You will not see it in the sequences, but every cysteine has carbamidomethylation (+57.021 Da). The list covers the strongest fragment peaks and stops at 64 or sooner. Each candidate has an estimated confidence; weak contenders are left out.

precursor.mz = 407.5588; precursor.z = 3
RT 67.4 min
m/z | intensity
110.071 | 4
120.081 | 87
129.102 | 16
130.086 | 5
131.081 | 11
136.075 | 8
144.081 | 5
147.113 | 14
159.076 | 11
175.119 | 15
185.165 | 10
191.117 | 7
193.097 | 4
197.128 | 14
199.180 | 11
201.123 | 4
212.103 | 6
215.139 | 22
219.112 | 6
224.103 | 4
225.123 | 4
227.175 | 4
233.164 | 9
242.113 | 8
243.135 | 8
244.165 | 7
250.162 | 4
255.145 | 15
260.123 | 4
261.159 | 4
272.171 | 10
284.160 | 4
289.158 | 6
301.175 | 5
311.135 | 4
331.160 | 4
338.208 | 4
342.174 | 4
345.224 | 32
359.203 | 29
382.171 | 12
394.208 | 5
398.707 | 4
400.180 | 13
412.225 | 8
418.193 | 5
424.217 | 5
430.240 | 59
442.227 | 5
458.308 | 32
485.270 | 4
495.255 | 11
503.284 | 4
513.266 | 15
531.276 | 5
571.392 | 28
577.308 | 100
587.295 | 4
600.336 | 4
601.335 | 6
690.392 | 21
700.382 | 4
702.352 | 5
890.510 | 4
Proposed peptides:
1. ASATSIIFASPR: 0.99
Modifications: none
Formula: C54H89N15O17
Monoisotopic mass: 1219.6561 Da
Intensity explained: 61%
Bonds covered: 9 of 11
Matched peaks: F immonium at 120.081 | a2 at 131.081 | b2 at 159.076 | y1 at 175.119 | internal FA-CO at 191.117 | internal II-CO at 199.180 | internal SI at 201.123 | b3-H2O at 212.103 | internal FA at 219.112 | internal II at 227.175 | internal IF-CO at 233.164 | internal SAT-H2O at 242.113 | y2-NH3 at 255.145 | internal SAT at 260.123 | internal IF at 261.159 | y2 at 272.171 | y5 2+ at 289.158 | b4 at 331.160 | y3-NH3 at 342.174 | y3 at 359.203 | b5-H2O at 400.180 | y4-H2O at 412.225 | b5 at 418.193 | y4 at 430.240 | a6 at 503.284 | b6-H2O at 513.266 | b6 at 531.276 | y5 at 577.308 | y6 at 690.392 | y8 at 890.510

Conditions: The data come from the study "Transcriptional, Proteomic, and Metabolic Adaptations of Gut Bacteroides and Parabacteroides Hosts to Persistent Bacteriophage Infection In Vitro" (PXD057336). Digested with trypsin. Precursors were fragmented using HCD; instrument: Orbitrap Exploris 480.